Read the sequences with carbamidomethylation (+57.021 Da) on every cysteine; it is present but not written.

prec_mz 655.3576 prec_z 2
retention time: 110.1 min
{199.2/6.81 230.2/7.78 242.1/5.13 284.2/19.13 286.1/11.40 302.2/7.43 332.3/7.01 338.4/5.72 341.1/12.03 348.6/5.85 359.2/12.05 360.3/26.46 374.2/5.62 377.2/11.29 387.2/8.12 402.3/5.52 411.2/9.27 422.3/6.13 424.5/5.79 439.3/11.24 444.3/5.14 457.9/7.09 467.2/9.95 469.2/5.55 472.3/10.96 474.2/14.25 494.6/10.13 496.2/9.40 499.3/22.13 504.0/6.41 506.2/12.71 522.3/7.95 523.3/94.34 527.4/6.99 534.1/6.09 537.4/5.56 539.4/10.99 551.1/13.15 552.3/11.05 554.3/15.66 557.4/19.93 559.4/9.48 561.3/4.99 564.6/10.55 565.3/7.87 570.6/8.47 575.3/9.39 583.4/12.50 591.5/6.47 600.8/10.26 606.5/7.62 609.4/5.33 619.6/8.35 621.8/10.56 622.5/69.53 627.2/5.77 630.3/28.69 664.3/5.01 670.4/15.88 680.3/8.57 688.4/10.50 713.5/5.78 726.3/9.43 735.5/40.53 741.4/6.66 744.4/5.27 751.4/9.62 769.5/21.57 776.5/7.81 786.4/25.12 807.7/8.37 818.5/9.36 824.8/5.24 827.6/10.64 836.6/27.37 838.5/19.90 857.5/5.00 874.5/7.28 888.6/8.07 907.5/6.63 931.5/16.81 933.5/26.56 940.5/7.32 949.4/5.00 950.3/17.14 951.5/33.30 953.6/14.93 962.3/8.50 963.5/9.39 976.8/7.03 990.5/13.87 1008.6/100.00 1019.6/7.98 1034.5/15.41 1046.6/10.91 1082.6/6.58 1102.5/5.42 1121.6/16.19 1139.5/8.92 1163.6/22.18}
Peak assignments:
m/z 360.3: y3
m/z 523.3: y4
m/z 622.5: y5
m/z 735.5: y6
m/z 836.6: y7
m/z 951.5: y8
m/z 1008.6: y9
m/z 1121.6: y10
m/z 302.2: b3
m/z 359.2: b4
m/z 474.2: b5
m/z 575.3: b6
m/z 688.4: b7
m/z 950.3: b9
m/z 1163.6: b11
m/z 818.5: y7-H2O
m/z 990.5: y9-H2O
m/z 284.2: b3-H2O
m/z 341.1: b4-H2O
m/z 557.4: b6-H2O
m/z 670.4: b7-H2O
m/z 769.5: b8-H2O
m/z 1046.6: b10-H2O
Suggested sequence: TSIGDTIVYNVK [99%]
PTMs: none
Chemical formula: C58H96N14O20
Precursor error: +6.2 ppm
Bonds covered: 9 of 11
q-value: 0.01
Termini: one end was not made by the enzyme
Order taken from the database: T1-S2, N10-V11

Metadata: Origin (species): Leishmania donovani. The sample: strain: HU3; material: promastigote cells; time: mid-logarithmic growth phase; medium: RPMI with 10% fetal bovine serum and hemin. Cleavage enzyme: trypsin. Data acquired on LTQ Orbitrap Velos. Fragment m/z values are accurate only to about 0.5.